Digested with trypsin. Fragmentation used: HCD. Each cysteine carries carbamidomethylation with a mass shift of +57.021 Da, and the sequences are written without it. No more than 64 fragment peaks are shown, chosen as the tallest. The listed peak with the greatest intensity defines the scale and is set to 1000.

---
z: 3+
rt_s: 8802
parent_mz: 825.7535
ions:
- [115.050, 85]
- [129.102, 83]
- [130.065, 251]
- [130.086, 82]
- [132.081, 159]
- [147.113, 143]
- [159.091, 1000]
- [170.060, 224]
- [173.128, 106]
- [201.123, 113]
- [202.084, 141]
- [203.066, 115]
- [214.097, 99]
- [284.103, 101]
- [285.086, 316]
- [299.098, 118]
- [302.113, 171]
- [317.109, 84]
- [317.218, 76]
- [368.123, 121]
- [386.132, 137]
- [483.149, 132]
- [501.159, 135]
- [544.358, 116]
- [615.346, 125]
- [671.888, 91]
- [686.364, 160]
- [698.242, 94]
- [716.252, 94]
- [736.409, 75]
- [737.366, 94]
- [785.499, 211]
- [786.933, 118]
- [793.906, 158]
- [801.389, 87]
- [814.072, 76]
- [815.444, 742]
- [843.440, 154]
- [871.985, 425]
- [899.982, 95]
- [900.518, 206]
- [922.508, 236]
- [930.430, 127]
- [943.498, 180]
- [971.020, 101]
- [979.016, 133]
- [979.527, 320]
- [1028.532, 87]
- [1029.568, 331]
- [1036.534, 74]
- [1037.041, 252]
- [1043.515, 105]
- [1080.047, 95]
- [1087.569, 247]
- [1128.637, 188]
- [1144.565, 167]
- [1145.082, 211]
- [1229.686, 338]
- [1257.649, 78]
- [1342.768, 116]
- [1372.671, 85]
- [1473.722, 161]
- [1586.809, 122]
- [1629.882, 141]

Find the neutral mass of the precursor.
2474.239 Da, which is the difference m/z − 1.00728 multiplied by 3.

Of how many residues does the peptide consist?
Residues: 22.

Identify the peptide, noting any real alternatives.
{"WN(+0.98)TDNTLGTEITVEDQLARGLK": "fairly confident, 90%"}

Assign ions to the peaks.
{"159.09": "imm(W)", "815.44": "y15^2", "871.99": "y16^2", "1229.69": "y11", "1029.57": "y9", "979.53": "y18^2", "285.09": "b2-NH3", "1037.04": "y19^2", "1087.57": "y20^2", "922.51": "y17^2", "1145.08": "y21^2", "785.50": "y7", "900.52": "y8", "1128.64": "y10", "302.11": "b2", "147.11": "y1", "1629.88": "y15", "386.13": "b3-NH3", "501.16": "b4-NH3", "615.35": "y11^2", "786.93": "y14^2", "544.36": "y5", "1342.77": "y12", "201.12": "int. TV", "173.13": "int. TV-CO", "971.02": "y18-NH3^2", "284.10": "b2-H2O", "716.25": "b6-NH3", "671.89": "y12^2", "1028.53": "y19-NH3^2", "129.10": "y1-H2O", "130.09": "y1-NH3", "317.22": "y3", "736.41": "y13^2"}